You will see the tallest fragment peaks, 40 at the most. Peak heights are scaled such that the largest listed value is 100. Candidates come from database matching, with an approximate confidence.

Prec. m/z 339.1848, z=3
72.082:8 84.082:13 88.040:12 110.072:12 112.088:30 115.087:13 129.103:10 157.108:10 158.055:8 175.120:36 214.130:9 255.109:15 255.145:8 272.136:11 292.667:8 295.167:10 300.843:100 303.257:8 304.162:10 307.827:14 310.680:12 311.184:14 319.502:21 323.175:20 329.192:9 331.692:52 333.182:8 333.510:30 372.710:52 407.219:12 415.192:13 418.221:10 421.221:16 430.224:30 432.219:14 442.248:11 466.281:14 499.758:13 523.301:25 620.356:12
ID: DRVGRQER
Confidence in the match: 0.99
Next best: none
Modifications: none | Elemental formula: C39H70N18O14 | Calculated monoisotopic mass: 1014.5319 Da | Error: +0.7 ppm | Explained intensity: 55% | Backbone bonds with an ion: 6 of 7 | Neutral mass: 1014.533 Da
Assignments: 72.082 immonium V; 88.040 a1; 112.088 immonium R-NH3; 157.108 y1-H2O; 175.120 y1; 255.109 b2-NH3; 272.136 b2; 292.667 b5²⁺; 300.843 y7³⁺; 304.162 y2; 323.175 y5²⁺; 333.182 precursor-H2O³⁺; 333.510 precursor-NH3³⁺; 372.710 y6²⁺; 415.192 y3-NH3; 421.221 b7²⁺; 432.219 y3; 442.248 y7-NH3²⁺

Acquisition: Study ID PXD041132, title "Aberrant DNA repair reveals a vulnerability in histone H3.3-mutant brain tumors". Taxon: Homo sapiens. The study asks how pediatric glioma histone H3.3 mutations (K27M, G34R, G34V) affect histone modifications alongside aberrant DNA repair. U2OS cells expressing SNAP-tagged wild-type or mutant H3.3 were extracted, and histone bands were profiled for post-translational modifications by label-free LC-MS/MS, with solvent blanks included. The sample: strain: U2OS; material: cells (histone gel bands from total extract). Protein cleavage by trypsin. Which instrument and fragmentation? Q Exactive HF and HCD.